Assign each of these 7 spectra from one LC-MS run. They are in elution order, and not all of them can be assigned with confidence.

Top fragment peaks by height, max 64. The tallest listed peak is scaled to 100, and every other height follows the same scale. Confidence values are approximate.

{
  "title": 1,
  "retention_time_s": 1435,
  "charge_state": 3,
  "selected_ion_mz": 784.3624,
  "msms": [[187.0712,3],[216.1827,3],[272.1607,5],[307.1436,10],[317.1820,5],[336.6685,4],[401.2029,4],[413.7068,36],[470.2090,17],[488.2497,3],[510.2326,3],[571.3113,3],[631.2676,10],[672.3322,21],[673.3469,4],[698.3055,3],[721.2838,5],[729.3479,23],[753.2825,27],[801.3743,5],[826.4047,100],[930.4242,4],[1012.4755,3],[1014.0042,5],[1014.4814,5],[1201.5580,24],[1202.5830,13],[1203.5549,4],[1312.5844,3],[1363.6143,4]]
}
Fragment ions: -
Suggested sequence: unknown
Observed mass: 2350.065 Da

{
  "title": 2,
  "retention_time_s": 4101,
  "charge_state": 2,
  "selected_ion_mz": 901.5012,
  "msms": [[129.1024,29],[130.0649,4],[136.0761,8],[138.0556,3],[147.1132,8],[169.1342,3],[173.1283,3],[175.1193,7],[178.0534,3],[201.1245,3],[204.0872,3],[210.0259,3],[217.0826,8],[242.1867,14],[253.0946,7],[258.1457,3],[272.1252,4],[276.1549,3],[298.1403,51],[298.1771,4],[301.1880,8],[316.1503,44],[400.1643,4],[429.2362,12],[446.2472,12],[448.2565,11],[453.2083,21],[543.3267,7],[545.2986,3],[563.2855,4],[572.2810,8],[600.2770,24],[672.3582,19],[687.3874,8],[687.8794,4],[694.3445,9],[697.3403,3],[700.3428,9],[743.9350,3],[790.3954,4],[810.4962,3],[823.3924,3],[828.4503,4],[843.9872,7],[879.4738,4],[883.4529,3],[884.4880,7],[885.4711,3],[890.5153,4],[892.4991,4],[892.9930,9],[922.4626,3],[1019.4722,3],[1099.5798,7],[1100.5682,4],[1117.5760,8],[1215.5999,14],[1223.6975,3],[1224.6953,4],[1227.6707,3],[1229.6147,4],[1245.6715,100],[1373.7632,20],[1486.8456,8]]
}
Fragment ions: 1245.6715 -> y11, 298.1403 -> y2, 316.1503 -> b3, 129.1024 -> y1-H2O, 453.2083 -> y8-NH3²⁺, 1373.7632 -> y12, 242.1867 -> internal IK, 429.2362 -> b4, 694.3445 -> y6, 892.9930 -> precursor-NH3²⁺, 1486.8456 -> y13, 147.1132 -> y1, 217.0826 -> b2, 687.3874 -> y12²⁺, 843.9872 -> y15²⁺, 828.4503 -> b15²⁺, 892.4991 -> precursor-H2O²⁺, 687.8794 -> b13-NH3²⁺, 1227.6707 -> y11-H2O, 173.1283 -> internal TV-CO, 922.4626 -> y8, 201.1245 -> internal TV, 743.9350 -> y13²⁺, 823.3924 -> y7
Suggested sequence: DTVIKPLLVEPEGLEK plus a sodium ion in place of a proton (+21.982 Da), site not determined, good, 90%
From protein: Alpha-2-macroglobulin (A2M, P01023)
Position in protein: 897-912
Observed mass: 1800.988 Da

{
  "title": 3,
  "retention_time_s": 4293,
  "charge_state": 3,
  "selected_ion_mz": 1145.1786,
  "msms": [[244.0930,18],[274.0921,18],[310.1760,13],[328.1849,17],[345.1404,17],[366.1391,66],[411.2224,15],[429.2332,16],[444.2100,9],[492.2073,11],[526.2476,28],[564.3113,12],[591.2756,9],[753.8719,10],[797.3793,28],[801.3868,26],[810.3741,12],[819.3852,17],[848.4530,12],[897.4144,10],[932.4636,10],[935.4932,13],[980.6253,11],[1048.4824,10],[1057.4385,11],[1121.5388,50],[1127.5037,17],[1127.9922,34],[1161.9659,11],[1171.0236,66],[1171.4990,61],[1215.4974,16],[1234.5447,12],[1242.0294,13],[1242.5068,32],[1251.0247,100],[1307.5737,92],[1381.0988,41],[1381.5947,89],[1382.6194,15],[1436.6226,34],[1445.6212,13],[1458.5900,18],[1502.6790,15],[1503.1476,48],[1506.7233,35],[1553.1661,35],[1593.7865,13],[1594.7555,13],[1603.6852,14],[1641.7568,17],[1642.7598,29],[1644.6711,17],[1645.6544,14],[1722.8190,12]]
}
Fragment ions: 1251.0247 -> y23²⁺, 1307.5737 -> y24²⁺, 1381.5947 -> y25²⁺ 13C, 1171.0236 -> y22²⁺, 1121.5388 -> y11, 1381.0988 -> y25²⁺, 1506.7233 -> y14, 1553.1661 -> y28²⁺, 1436.6226 -> y26-NH3²⁺, 1242.5068 -> y23-NH3²⁺, 526.2476 -> b5-H2O, 797.3793 -> y15²⁺, 801.3868 -> b7-H2O, 244.0930 -> internal DQ, 345.1404 -> internal TDQ, 1127.5037 -> y21²⁺, 328.1849 -> b3, 819.3852 -> b7, 429.2332 -> b4, 411.2224 -> b4-H2O, 1502.6790 -> y27²⁺, 310.1760 -> b3-H2O, 935.4932 -> y9, 1593.7865 -> y15, 1242.0294 -> y23-H2O²⁺, 848.4530 -> y8, 1722.8190 -> y16, 564.3113 -> y4, 492.2073 -> internal TDQF, 1048.4824 -> y19²⁺, 932.4636 -> b8, 753.8719 -> y14²⁺, 444.2100 -> internal VTDQ
Suggested sequence: EVVTDQFLC[Carbamidomethyl]SGTQ[Deamidated]EDESPC[Carbamidomethyl]KGESGGAVFLER via the M+1 peak, good, 90%
Calculated monoisotopic mass: 3431.5133 Da
Explained intensity: 66%
From protein: Complement C2 (C2, P06681)
Position in protein: 657-687
Observed mass: 3432.514 Da (M+1 peak)
Residues whose order the peaks leave open: E1-V3, D5-Q6, G11-T12, Q13-D15, P18-K20, G21-E22, G24-V27, F28-R31

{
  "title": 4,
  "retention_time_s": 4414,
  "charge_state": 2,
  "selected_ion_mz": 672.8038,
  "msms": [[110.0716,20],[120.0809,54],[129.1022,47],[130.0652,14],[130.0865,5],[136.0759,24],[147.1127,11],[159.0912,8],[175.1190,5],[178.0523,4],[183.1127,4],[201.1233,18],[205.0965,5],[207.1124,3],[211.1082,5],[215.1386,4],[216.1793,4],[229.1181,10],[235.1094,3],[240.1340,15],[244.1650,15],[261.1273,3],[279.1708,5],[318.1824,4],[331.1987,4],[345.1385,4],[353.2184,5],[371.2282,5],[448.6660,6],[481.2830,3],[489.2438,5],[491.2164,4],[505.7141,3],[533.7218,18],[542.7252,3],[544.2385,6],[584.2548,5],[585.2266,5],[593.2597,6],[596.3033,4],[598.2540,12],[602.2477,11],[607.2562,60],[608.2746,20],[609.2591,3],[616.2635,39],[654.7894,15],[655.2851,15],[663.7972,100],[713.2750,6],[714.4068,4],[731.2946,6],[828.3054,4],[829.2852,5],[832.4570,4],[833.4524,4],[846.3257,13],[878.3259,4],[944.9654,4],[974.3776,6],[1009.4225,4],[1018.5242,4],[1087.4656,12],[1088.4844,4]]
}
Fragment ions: 663.7972 -> precursor-H2O²⁺, 607.2562 -> b10²⁺, 120.0809 -> Imm-F, 608.2746 -> y10²⁺, 533.7218 -> b9²⁺, 240.1340 -> b2-H2O, 846.3257 -> y7, 598.2540 -> b10-H2O²⁺, 1087.4656 -> y9, 602.2477 -> y5, 713.2750 -> y6-H2O, 731.2946 -> y6, 974.3776 -> y8, 448.6660 -> b7²⁺, 279.1708 -> y2, 353.2184 -> b3-H2O, 371.2282 -> b3, 205.0965 -> internal GF, 596.3033 -> b5-H2O, 828.3054 -> y7-H2O, 318.1824 -> y3-H2O, 878.3259 -> b7-H2O, 1009.4225 -> b8, 481.2830 -> b4-H2O
Suggested sequence: EKLQDEDLGFL, carrying a calcium ion in place of two protons (+37.947 Da) at an undetermined site, good, 90%
From protein: Complement factor B (CFB, P00751)
Position in protein: 754-764
Observed mass: 1343.593 Da

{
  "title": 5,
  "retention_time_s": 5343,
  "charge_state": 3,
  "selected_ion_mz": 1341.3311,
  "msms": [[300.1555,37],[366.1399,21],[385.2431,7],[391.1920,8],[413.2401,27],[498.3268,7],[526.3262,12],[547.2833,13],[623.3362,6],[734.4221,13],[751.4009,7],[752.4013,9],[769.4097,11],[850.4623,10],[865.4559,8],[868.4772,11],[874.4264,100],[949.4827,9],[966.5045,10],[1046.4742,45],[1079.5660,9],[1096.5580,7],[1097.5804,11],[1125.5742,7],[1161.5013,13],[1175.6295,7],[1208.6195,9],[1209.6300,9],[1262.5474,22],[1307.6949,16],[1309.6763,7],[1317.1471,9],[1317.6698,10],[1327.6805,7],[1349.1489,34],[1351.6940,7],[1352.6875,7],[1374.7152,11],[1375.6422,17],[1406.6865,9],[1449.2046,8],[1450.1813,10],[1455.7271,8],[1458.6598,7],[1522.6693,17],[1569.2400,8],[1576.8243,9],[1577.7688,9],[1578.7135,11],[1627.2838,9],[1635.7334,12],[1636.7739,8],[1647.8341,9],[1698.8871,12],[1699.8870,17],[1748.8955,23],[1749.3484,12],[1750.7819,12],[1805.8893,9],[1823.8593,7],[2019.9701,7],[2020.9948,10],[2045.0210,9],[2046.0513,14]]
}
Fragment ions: 874.4264 -> y8, 1046.4742 -> y10, 300.1555 -> b3, 1349.1489 -> y25²⁺, 413.2401 -> b4, 1262.5474 -> y12, 1522.6693 -> y14, 1375.6422 -> y13, 1307.6949 -> b12-H2O, 547.2833 -> y5, 1161.5013 -> y11, 526.3262 -> b5, 1635.7334 -> y15, 769.4097 -> b7, 868.4772 -> b8, 1097.5804 -> a10, 850.4623 -> b8-H2O, 1577.7688 -> y29²⁺, 1627.2838 -> y30²⁺, 1317.1471 -> y25-CH4SO²⁺, 1647.8341 -> b15-NH3, 1449.2046 -> y27²⁺, 391.1920 -> y3, 1569.2400 -> y29-NH3²⁺, 751.4009 -> b7-H2O, 2019.9701 -> y19, 385.2431 -> a4, 1125.5742 -> b10, 498.3268 -> a5, 623.3362 -> b6-NH3
Suggested sequence: GIEILNQ[Deamidated]VQESLPELSNHASILIM[Oxidation]LTDGDPTEGVTDR, tentative, 50%; or GIEILN[Deamidated]QVQESLPELSNHASILIM[Oxidation]LTDGDPTEGVTDR, tentative, 40%
The doubt is over which residue is modified.
From protein: Inter-alpha-trypsin inhibitor heavy chain H1 (ITIH1, P19827)
Position in protein: 377-413
Observed mass: 4020.971 Da

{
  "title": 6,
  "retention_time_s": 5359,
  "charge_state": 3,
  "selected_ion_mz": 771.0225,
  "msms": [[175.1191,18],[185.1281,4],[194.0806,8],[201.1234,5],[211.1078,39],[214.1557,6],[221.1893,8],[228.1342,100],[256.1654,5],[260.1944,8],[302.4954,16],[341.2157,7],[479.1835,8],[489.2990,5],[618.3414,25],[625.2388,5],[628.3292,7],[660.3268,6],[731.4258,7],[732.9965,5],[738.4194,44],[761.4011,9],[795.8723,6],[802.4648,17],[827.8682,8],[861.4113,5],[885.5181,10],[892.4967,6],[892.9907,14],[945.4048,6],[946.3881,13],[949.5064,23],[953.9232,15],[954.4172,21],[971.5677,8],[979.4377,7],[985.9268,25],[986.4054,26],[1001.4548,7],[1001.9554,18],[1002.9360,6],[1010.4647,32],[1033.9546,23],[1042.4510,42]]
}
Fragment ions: 228.1342 -> b2, 1042.4510 -> y17²⁺, 211.1078 -> b2-NH3, 1010.4647 -> y17-CH4SO²⁺, 985.9268 -> y16²⁺, 618.3414 -> y5, 949.5064 -> y8, 1033.9546 -> y17-NH3²⁺, 954.4172 -> y16-CH4SO²⁺ 13C, 802.4648 -> y7, 953.9232 -> y16-CH4SO²⁺, 827.8682 -> y13²⁺, 260.1944 -> y2, 731.4258 -> y6, 341.2157 -> b3, 795.8723 -> y13-CH4SO²⁺, 201.1234 -> internal LS, 489.2990 -> y4, 185.1281 -> internal AI
Suggested sequence: VQLSNDFDEYIM[Oxidation]AIEQTIK, carrying a potassium ion in place of a proton (+37.956 Da) at an undetermined site, good, 90%
From protein: Complement C3 (C3, P01024)
Position in protein: 1552-1570
Observed mass: 2310.046 Da

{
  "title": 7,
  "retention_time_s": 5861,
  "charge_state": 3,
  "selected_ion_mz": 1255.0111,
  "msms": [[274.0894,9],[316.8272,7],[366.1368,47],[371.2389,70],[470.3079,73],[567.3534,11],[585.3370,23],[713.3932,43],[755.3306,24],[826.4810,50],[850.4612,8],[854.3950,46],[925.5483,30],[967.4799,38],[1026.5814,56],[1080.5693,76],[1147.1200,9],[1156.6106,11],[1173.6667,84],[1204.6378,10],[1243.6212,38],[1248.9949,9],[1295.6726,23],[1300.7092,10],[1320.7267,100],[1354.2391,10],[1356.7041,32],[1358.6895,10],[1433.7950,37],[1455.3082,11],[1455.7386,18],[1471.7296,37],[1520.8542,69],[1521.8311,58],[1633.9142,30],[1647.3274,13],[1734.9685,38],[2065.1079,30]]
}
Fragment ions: 1320.7267 -> y11, 1173.6667 -> y10, 1080.5693 -> b10, 470.3079 -> y4, 371.2389 -> y3, 1520.8542 -> y13, 1026.5814 -> y9, 826.4810 -> y7, 854.3950 -> b8, 713.3932 -> y6, 967.4799 -> b9, 1734.9685 -> y15, 1243.6212 -> b11, 1471.7296 -> b13, 1433.7950 -> y12, 1356.7041 -> b12, 1633.9142 -> y14, 925.5483 -> y8, 2065.1079 -> y18, 755.3306 -> b7, 1295.6726 -> b23²⁺, 585.3370 -> y5, 1647.3274 -> b29²⁺, 1455.3082 -> y25²⁺, 1156.6106 -> b21-H2O²⁺, 1248.9949 -> precursor-H2O³⁺
Suggested sequence: TEVSSNHVLIYLDKVSNQ[Deamidated]TLSLFFTVLQDVPVR, tentative, 55%; or TEVSSNHVLIYLDKVSN[Deamidated]QTLSLFFTVLQDVPVR, speculative, 25%; or TEVSSNHVLIYLDKVSNQTLSLFFTVLQDVPVR via the M+1 peak, speculative, 15%
From protein: Alpha-2-macroglobulin (A2M, P01023)
Position in protein: 1408-1440
Observed mass: 3762.011 Da

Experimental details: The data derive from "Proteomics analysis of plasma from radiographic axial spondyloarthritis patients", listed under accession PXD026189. This sample is of Homo sapiens origin. The sample: material: depleted plasma; treatment: adalimumab; clinical group: axial spondyloarthritis, responder. Cleavage enzyme: trypsin. The peptides were measured on Q Exactive HF.